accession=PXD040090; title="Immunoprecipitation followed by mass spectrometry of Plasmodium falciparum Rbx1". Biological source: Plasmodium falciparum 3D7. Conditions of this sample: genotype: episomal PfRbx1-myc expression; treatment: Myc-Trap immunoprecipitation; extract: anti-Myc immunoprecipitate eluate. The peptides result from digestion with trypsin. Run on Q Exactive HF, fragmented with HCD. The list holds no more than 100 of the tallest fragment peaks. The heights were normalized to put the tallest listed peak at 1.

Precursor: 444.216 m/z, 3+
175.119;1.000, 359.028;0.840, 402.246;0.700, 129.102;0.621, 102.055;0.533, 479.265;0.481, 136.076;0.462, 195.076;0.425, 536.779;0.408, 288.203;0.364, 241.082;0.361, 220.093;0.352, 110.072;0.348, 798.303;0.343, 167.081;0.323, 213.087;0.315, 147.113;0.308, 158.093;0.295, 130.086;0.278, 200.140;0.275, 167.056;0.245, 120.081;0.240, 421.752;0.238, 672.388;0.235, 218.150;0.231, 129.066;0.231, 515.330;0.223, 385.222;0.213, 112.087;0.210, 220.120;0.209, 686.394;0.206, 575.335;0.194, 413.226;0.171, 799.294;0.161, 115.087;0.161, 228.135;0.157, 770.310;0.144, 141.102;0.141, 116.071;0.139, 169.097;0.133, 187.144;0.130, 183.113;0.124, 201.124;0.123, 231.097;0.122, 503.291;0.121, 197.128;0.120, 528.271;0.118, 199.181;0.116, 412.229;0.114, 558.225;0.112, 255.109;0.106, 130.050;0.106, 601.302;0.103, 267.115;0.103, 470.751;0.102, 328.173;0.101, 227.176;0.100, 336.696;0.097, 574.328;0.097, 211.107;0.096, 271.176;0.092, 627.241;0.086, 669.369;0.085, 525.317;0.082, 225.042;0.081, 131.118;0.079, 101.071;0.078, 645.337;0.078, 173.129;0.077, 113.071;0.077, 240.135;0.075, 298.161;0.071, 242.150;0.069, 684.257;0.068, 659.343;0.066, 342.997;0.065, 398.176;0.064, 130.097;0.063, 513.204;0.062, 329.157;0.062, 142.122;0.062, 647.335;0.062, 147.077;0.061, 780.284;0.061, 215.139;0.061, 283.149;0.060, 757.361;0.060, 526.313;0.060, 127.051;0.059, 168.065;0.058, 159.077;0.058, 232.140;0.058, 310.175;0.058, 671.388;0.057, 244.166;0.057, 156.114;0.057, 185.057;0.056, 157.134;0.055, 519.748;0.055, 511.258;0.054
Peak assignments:
175.119  y1 +R
288.203  y2 +I
402.246  y3 +N
515.330  y4 +I
686.394  y6 +GN
421.752  y7^2 +R
479.265  y8^2 +D
536.779  y9^2 +D
601.302  y10^2 +E
158.093  y1-NH3
271.176  y2-NH3
385.222  y3-NH3
669.369  y6-NH3
470.751  y8-NH3^2
241.082  b2-H2O
627.241  b5-H2O
684.257  b6-H2O
798.303  b7-H2O
102.055  a1
231.097  a2
328.173  int. RGN
329.157  int. DRG
112.087  imm R-NH3
Peptide call: EEDDRGNINIR
Probability: 0.99
Close rivals: n/a
Elemental formula: C52H87N19O22; Bond coverage: 9 of 10; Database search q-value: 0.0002; From protein: Heat shock protein DNAJ homologue Pfj4 (PF3D7_1211400, Q7KQK3); Taxon: Plasmodium falciparum; Precursor neutral mass: 1329.626 Da; Order taken from the database: G6-N7